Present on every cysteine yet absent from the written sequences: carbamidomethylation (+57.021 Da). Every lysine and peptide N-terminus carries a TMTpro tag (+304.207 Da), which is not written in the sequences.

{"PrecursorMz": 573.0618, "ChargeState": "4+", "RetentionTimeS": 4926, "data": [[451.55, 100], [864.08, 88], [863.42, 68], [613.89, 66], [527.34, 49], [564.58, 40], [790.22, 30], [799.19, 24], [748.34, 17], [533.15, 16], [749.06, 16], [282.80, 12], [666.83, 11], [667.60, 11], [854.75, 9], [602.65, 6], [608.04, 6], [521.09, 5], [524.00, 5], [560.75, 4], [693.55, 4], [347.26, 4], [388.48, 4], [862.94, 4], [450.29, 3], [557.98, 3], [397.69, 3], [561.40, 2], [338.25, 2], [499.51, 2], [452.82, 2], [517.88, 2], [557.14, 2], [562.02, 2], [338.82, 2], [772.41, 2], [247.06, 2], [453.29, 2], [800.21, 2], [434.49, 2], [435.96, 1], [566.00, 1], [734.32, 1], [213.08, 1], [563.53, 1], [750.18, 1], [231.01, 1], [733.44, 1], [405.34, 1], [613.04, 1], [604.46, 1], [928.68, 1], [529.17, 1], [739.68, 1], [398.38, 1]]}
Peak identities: 282.80: y2++; 451.55: y1+; 521.09: b7++; 564.58: y2+; 602.65: b8++; 666.83: b9++; 693.55: y3+; 748.34: b10++; 790.22: b11-H2O++; 799.19: b11++; 854.75: b12-H2O++; 863.42: b12++
Proposed peptides:
- ELGEHGLYEYTELK (99%)
Modifications: only the fixed ones | Formula: C92[13C]14H163N19[15N]4O32 | Share of listed intensity explained: 50% | Bond coverage: 7 of 13 | Residues the ladder does not order: E1-L7

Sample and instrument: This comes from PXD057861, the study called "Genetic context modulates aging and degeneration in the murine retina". Material from Mus musculus was analysed. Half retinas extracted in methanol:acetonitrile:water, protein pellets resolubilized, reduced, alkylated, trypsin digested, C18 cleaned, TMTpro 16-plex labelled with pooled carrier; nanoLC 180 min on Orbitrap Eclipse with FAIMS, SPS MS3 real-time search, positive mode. Experimental condition: material: retina; mixed conditions: nine mouse strains at 4, 12 and 18 months, both sexes, plus pooled carrier channel. The proteins had been digested by trypsin. Instrument and fragmentation method: Orbitrap Eclipse, CID. Fragments were measured at unit resolution, so match them within 0.5 m/z.